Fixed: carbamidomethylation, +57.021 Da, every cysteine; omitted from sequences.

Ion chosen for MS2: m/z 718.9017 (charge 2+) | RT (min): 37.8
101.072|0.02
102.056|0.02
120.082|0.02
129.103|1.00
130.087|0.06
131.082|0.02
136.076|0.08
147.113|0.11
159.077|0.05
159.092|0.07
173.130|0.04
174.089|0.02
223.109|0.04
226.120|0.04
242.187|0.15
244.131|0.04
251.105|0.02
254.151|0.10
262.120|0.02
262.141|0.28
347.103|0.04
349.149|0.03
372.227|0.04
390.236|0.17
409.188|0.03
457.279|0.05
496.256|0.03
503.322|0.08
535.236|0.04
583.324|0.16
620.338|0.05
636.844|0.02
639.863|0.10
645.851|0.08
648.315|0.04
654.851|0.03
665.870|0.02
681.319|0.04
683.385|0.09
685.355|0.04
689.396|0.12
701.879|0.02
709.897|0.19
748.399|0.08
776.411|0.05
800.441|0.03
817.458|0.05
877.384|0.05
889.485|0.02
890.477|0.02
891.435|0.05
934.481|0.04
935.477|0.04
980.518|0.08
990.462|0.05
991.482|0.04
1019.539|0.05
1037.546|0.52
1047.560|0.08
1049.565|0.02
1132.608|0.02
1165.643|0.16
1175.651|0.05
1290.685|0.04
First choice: ASLKGYQWLKDK (80%); ASIKGYQWLKDK (20%)
Fragment annotation, assuming the first:
101.072  immonium Q
129.103  y1-H2O
130.087  y1-NH3
131.082  a2
136.076  immonium Y
147.113  y1
159.077  b2
159.092  immonium W
242.187  internal-LK
244.131  y2-H2O
254.151  b3-H2O
262.141  y2
349.149  internal-GYQ
372.227  y3-H2O
390.236  y3
457.279  b5
503.322  y4
583.324  y9^2
620.338  b6
636.844  b11-H2O^2
639.863  y10^2
645.851  b11^2
683.385  y11^2
689.396  y5
709.897  precursor-H2O^2
748.399  b7
800.441  y6-NH3
817.458  y6
934.481  b8
935.477  b8+i
980.518  y7
1019.539  y8-H2O
1037.546  y8
1047.560  b9
1165.643  y9
1175.651  b10
1290.685  b11

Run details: Material from Homo sapiens was analysed. Sample conditions: extract: whole proteome; method: triplex SILAC (light/medium/heavy), basic reversed-phase fractionation, Q Exactive; silac mix: light DMSO, medium lenalidomide 1 uM, heavy lenalidomide 10 uM; fraction: 13. The protease used was trypsin. Spectra were acquired by HCD fragmentation.